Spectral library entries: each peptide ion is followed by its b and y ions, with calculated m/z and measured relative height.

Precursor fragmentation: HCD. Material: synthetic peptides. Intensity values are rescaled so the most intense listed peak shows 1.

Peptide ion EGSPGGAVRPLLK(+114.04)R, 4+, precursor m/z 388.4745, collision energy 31
mz = 740.478, intensity = 0.09, ion = y5
mz = 639.394, intensity = 0.05, ion = y11^2
mz = 590.867, intensity = 1.00, ion = y10^2
mz = 562.357, intensity = 0.69, ion = y9^2
mz = 533.846, intensity = 0.49, ion = y8^2
mz = 530.341, intensity = 0.03, ion = y3
mz = 498.327, intensity = 0.29, ion = y7^2
mz = 485.199, intensity = 0.02, ion = b6
mz = 448.793, intensity = 0.07, ion = y6^2
mz = 426.598, intensity = 0.35, ion = y11^3
mz = 417.257, intensity = 0.10, ion = y2
mz = 375.240, intensity = 0.06, ion = y9^3
mz = 371.156, intensity = 0.01, ion = b4
mz = 370.742, intensity = 0.02, ion = y5^2
mz = 356.233, intensity = 0.05, ion = y8^3
mz = 274.103, intensity = 0.03, ion = b3
mz = 187.071, intensity = 0.04, ion = b2
mz = 175.119, intensity = 0.09, ion = y1

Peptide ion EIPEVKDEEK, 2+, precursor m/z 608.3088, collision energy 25
mz = 973.484, intensity = 0.23, ion = y8
mz = 940.462, intensity = 0.01, ion = b8
mz = 876.431, intensity = 0.01, ion = y7
mz = 747.388, intensity = 0.03, ion = y6
mz = 648.320, intensity = 0.02, ion = y5
mz = 543.787, intensity = 0.03, ion = y9^2
mz = 487.245, intensity = 1.00, ion = y8^2
mz = 405.198, intensity = 0.01, ion = y3
mz = 276.155, intensity = 0.03, ion = y2
mz = 243.134, intensity = 0.06, ion = b2

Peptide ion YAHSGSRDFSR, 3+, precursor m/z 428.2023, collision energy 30
mz = 560.268, intensity = 0.52, ion = y10^2
mz = 524.750, intensity = 0.89, ion = y9^2
mz = 524.246, intensity = 0.06, ion = y4
mz = 456.220, intensity = 1.00, ion = y8^2
mz = 437.694, intensity = 0.02, ion = b8^2
mz = 412.704, intensity = 0.19, ion = y7^2
mz = 409.219, intensity = 0.16, ion = y3
mz = 372.167, intensity = 0.04, ion = b3
mz = 262.151, intensity = 0.03, ion = y2
mz = 235.108, intensity = 0.07, ion = b2
mz = 175.119, intensity = 0.14, ion = y1

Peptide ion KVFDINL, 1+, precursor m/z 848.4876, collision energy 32
mz = 717.393, intensity = 0.25, ion = b6
mz = 621.324, intensity = 0.11, ion = y5
mz = 603.350, intensity = 1.00, ion = b5
mz = 490.266, intensity = 0.91, ion = b4
mz = 375.239, intensity = 0.40, ion = b3
mz = 359.229, intensity = 0.11, ion = y3
mz = 246.145, intensity = 0.31, ion = y2
mz = 228.171, intensity = 0.13, ion = b2